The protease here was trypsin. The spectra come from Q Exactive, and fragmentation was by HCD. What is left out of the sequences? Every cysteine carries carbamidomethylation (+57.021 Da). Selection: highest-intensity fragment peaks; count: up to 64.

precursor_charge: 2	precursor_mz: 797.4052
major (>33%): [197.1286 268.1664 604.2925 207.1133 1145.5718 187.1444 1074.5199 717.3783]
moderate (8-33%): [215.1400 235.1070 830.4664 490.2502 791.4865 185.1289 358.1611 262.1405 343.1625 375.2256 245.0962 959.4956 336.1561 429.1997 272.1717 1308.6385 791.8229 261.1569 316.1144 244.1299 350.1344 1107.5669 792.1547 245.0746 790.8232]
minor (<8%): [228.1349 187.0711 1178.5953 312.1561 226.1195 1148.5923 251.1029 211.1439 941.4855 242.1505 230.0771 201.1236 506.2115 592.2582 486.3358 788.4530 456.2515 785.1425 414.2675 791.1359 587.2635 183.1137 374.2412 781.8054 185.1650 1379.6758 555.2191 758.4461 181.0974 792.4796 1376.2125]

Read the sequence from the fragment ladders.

Precursor at m/z 797.4052 and 2+, hence neutral mass 1592.796 Da.

y ions read from the C-terminal end; the starting point is water plus a proton (19.018):
y2 262.1405: +243.1227 = a gap, perhaps D + K, or R + S
y3 375.2256: +113.0851 = L/I
y4 490.2502: +115.0246 = D
y5 604.2925: +114.0423 = N
y6 717.3783: +113.0858 = L/I
y7 830.4664: +113.0881 = L/I
y8 959.4956: +129.0292 = E
y9 1074.5199: +115.0243 = D
y10 1145.5718: +71.0519 = A
y11 1308.6385: +163.0667 = Y
y12 1379.6758: +71.0373 = A
Subtract the last y ion from the whole peptide (MH+): 214.13 = a gap, perhaps L/I + T

What the steps support is [214.13 Da]AYADELLNDL[243.1227 Da]; they leave the rest open. I and L are not distinguished.

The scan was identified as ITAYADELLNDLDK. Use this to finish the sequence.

The gap of 214.13 is IT, calculated 214.132.
The gap of 243.1227 is DK, calculated 243.122.
Peptide mass: 1592.793 Da (calculated).

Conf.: 0.99
Peak identities: 262.1405 y2 +DK; 375.2256 y3 +L; 490.2502 y4 +D; 604.2925 y5 +N; 717.3783 y6 +L; 830.4664 y7 +L; 959.4956 y8 +E; 1074.5199 y9 +D; 1145.5718 y10 +A; 1308.6385 y11 +Y; 1379.6758 y12 +A; 215.1400 b2 +IT; 244.1299 y2-H2O; 587.2635 y5-NH3; 941.4855 y8-H2O; 197.1286 b2-H2O; 268.1664 b3-H2O; 187.1444 a2; 187.0711 AD internal; 207.1133 AY-CO internal; 228.1349 LN internal; 230.0771 ND internal; 235.1070 AY internal; 316.1144 ADE internal; 336.1561 TAY internal; 343.1625 LND internal; 350.1344 YAD internal; 358.1611 DEL internal; 429.1997 ADEL internal